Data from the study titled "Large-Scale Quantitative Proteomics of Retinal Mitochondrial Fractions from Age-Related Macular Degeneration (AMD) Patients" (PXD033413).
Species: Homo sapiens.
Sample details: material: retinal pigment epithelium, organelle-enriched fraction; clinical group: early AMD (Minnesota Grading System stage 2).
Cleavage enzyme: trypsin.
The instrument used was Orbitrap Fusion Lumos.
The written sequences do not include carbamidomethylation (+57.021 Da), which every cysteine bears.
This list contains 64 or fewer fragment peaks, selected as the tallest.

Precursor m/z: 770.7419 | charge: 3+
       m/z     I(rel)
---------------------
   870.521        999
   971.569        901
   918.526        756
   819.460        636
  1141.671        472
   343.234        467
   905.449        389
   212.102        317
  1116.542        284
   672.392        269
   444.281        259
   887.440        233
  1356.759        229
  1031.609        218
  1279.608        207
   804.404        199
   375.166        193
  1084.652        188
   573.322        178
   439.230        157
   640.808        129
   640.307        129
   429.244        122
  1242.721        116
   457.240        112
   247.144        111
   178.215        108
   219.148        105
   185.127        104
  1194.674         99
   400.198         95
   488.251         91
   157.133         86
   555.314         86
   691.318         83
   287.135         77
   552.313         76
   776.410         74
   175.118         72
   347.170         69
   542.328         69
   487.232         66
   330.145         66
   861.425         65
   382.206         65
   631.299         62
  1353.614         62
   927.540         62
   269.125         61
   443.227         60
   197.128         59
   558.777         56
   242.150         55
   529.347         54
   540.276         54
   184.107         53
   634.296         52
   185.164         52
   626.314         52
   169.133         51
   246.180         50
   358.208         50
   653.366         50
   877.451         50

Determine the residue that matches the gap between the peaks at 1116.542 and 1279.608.
For a gap of 163.066, the match is tyrosine (Y), with residue mass 163.063.

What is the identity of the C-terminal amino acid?
Lysine, K.

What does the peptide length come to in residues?
Its length is 20 residues.

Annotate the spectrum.
246.180 is y2 +VK, 343.234 is y3 +P, 444.281 is y4 +T, 573.322 is y5 +E, 672.392 is y6 +V, 819.460 is y7 +F, 918.526 is y8 +V, 1031.609 is y9 +I, 1194.674 is y10 +Y, 400.198 is b3 +YVH, 487.232 is b4 +S, 634.296 is b5 +F, 691.318 is b6 +G, 804.404 is b7 +L, 905.449 is b8 +T, 1116.542 is b10 +PN, 558.777 is b10^2, 1279.608 is b11 +Y, 640.307 is b11^2, 555.314 is y5-H2O, 887.440 is b8-H2O, 631.299 is b11-H2O^2, 776.410 is a7, 877.451 is a8, 169.133 is int PV-CO, 184.107 is int PN-CO, 197.128 is int PV, 212.102 is int PN, 219.148 is int VF-CO, 247.144 is int VF, 375.166 is int PNY, 488.251 is int PNYI, 640.808 is b11^2 isotope

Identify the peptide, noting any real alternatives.
YVHSFGLTPNYIVFVETPVK, 99%

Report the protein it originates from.
Retinoid isomerohydrolase (RPE65, Q16518), residues 239 to 258.

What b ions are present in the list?
b3, b4, b5, b6, b7, b8, b10 and b11.